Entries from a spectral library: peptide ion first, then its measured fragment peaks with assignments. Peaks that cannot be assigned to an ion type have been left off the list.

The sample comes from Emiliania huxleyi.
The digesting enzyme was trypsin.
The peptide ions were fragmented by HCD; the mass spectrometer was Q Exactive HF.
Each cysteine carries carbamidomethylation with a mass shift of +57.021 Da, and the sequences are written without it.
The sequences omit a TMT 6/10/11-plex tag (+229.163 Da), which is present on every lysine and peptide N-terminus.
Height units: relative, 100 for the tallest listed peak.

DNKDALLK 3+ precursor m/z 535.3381
230.170 [100.0] [whole tag] 345.197 [9.5] [b1] 376.276 [29.2] [y1]
466.266 [19.5] [b4^2+] 489.360 [6.4] [y2] 501.786 [5.1] [b5^2+]
544.329 [2.9] [int KDA] 630.407 [3.6] [y7^2+] 673.482 [6.4] [y4]
Confidence in the match: 0.99

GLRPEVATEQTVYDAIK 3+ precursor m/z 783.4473
136.076 [9.4] [immonium Y] 230.170 [100.0] [whole tag] 376.276 [62.4] [y1]
391.740 [4.5] [b5^2+] 476.793 [3.6] [b7^2+] 489.360 [9.5] [y2]
539.350 [4.3] [b3-NH3] 560.397 [18.5] [y3] 591.838 [11.6] [b9^2+]
655.867 [15.1] [b10^2+] 675.425 [6.5] [y4] 697.386 [11.8] [b11-H2O^2+]
706.392 [3.8] [b11^2+] 838.488 [7.0] [y5]
Confidence in the match: 0.99

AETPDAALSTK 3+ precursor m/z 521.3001
213.087 [43.9] [int PD] 230.170 [100.0] [whole tag] 273.213 [10.7] [a1]
284.124 [17.2] [int PDA] 301.207 [17.5] [b1] 376.276 [81.5] [y1]
402.256 [9.7] [a2] 430.250 [44.9] [b2] 459.314 [6.1] [y2-H2O]
477.324 [61.8] [y2] 503.303 [6.2] [a3] 513.287 [19.7] [b3-H2O]
531.298 [71.1] [b3] 564.356 [86.2] [y3] 677.439 [9.8] [y4]
743.378 [68.8] [b5] 814.415 [29.2] [b6] 857.456 [5.2] [a7]
885.453 [18.9] [b7]
Confidence in the match: 0.99

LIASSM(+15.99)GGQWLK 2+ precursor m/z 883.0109
159.092 [4.0] [immonium W] 230.170 [100.0] [whole tag] 315.260 [24.9] [a1]
343.255 [45.0] [b1] 376.276 [32.3] [y1] 428.343 [6.7] [a2]
456.339 [22.4] [b2] 489.360 [13.3] [y2] 527.376 [13.2] [b3]
614.408 [5.6] [b4] 675.439 [5.9] [y3] 683.431 [2.6] [b5-H2O]
701.439 [3.6] [b5] 851.009 [11.5] [prec-CH4SO^2+] 917.541 [3.7] [y6]
1000.579 [2.7] [y7-CH4SO] 1026.579 [3.7] [b9-CH4SO]
Confidence in the match: 0.99

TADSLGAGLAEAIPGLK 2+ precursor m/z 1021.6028
155.082 [5.3] [int PG] 201.087 [4.8] [int AE] 230.170 [69.6] [whole tag]
303.223 [5.4] [a1] 331.218 [12.6] [b1] 374.261 [4.4] [a2]
376.276 [36.9] [y1] 384.245 [1.8] [b2-H2O] 402.256 [10.5] [b2]
489.361 [7.7] [y2] 517.282 [54.4] [b3] 546.382 [8.0] [y3]
586.304 [5.2] [b4-H2O] 604.314 [20.4] [b4] 625.423 [2.6] [y4-H2O]
643.434 [100.0] [y4] 689.403 [8.8] [a5] 699.388 [2.7] [b5-H2O]
717.399 [8.5] [b5] 774.420 [8.8] [b6] 817.463 [3.0] [a7]
845.459 [7.4] [b7] 902.477 [12.9] [b8] 1015.562 [7.2] [b9]
1086.595 [3.4] [b10]
Confidence in the match: 0.99